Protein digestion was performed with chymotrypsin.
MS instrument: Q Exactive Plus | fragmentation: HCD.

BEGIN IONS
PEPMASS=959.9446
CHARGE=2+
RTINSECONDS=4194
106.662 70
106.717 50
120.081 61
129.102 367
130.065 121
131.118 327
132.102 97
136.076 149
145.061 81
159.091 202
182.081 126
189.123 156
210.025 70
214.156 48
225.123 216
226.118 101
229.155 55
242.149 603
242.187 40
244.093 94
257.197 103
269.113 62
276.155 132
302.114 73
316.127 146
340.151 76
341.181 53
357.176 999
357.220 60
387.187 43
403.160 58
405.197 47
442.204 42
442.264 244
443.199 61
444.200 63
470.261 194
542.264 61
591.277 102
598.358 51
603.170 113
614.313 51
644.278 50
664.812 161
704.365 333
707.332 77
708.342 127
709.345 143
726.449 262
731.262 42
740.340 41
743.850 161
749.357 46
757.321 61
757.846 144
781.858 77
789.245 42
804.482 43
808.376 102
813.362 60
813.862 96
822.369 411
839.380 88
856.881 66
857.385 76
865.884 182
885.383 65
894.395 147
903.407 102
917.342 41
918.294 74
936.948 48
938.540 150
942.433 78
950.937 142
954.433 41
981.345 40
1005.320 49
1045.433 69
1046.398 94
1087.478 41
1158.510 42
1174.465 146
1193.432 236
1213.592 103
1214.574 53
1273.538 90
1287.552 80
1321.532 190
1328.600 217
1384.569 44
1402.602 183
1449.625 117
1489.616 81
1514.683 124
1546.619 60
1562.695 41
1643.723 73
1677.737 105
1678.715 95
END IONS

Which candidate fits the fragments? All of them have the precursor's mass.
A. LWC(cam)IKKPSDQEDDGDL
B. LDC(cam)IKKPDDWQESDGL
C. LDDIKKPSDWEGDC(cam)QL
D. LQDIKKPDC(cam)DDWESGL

The peptide is LQDIKKPDC(cam)DDWESGL (D). Matching b and y ions: 4 for A, 7 for B, 3 for C and 29 for D.

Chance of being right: 99%
Peak annotations: 132.102 (y1) | 145.061 (int SG) | 159.091 (immonium W) | 189.123 (y2) | 214.156 (a2) | 225.123 (b2-NH3) | 242.149 (b2) | 242.187 (int IK) | 244.093 (int QD) | 257.197 (int KK) | 276.155 (y3) | 302.114 (int DW) | 316.127 (int WE) | 340.151 (b3-NH3) | 341.181 (int KPD) | 357.176 (b3) | 387.187 (y4-H2O) | 403.160 (int WES) | 405.197 (y4) | 442.264 (a4) | 470.261 (b4) | 591.277 (y5) | 598.358 (b5) | 603.170 (int PDC(cam)DD) | 664.812 (b11^2) | 726.449 (b6) | 757.846 (b12^2) | 781.858 (y13^2) | 789.245 (int PDC(cam)DDW) | 813.362 (b13-H2O^2) | 813.862 (b13-NH3^2) | 822.369 (b13^2) | 839.380 (y14^2) | 856.881 (b14-H2O^2) | 857.385 (b14-NH3^2) | 865.884 (b14^2) | 885.383 (b15-H2O^2) | 894.395 (b15^2) | 903.407 (y15^2) | 938.540 (b8) | 950.937 (precursor-H2O^2) | 981.345 (y8) | 1193.432 (y10) | 1213.592 (b10) | 1321.532 (y11) | 1328.600 (b11) | 1449.625 (y12) | 1514.683 (b12) | 1562.695 (y13) | 1643.723 (b13) | 1677.737 (y14)